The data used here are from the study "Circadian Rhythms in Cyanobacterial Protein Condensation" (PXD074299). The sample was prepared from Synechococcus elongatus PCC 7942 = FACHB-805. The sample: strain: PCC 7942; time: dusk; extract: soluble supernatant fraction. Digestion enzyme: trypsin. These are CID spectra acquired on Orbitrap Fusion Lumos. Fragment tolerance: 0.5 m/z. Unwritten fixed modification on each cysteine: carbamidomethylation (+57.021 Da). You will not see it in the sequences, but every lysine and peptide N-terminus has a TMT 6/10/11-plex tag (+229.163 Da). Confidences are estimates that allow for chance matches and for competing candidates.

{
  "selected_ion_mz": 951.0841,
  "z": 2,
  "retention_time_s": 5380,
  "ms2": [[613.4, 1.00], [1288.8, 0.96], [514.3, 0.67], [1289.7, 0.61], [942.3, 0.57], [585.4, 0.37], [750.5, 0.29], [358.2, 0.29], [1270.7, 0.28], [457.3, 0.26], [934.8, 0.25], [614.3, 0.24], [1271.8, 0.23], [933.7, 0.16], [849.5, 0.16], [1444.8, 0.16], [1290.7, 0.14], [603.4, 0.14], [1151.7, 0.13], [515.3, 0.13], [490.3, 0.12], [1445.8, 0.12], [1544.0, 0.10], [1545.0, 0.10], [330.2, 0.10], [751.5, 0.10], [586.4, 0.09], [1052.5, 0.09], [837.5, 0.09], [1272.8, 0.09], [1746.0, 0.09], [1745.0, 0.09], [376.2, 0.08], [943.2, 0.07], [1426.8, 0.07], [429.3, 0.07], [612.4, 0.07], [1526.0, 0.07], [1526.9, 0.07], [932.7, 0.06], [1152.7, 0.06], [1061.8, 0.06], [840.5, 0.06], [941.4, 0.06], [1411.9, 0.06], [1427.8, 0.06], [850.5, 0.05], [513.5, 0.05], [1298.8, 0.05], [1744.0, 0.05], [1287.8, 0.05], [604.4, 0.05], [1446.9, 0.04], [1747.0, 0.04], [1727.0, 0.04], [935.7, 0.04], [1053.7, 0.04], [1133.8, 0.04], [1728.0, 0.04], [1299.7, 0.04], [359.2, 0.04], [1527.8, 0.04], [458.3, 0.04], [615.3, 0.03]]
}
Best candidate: QVGVP(ox)NIVVFLNK (75%) or anything else (25%)
Peak annotations: y1 = 376.2 | y2 = 490.3 | y3 = 603.4 | y4 = 750.5 | y5 = 849.5 | y7 = 1061.8 | y9 = 1288.8 | y11 = 1444.8 | y12 = 1544.0 | b1 = 358.2 | b2 = 457.3 | b3 = 514.3 | b4 = 613.4 | b6 = 840.5 | b8 = 1052.5 | b9 = 1151.7 | b10 = 1298.8 | b11 = 1411.9 | y11-18 = 1426.8 | b9-18 = 1133.8 | a1 = 330.2 | a2 = 429.3 | y3-18 or a4 = 585.4 | a10 or y9-18 = 1270.7 | precursor-18^2+ = 942.3 | b2 M+1 = 458.3 | b3 M+1 = 515.3 | y3 M+1 = 604.4 | b4 M+1 = 614.3 | y4 M+1 = 751.5 | y5 M+1 = 850.5 | b8 M+1 = 1053.7 | b9 M+1 = 1152.7 | y9 M+1 = 1289.7 | b10 M+1 = 1299.7 | y11 M+1 = 1445.8 | y12 M+1 = 1545.0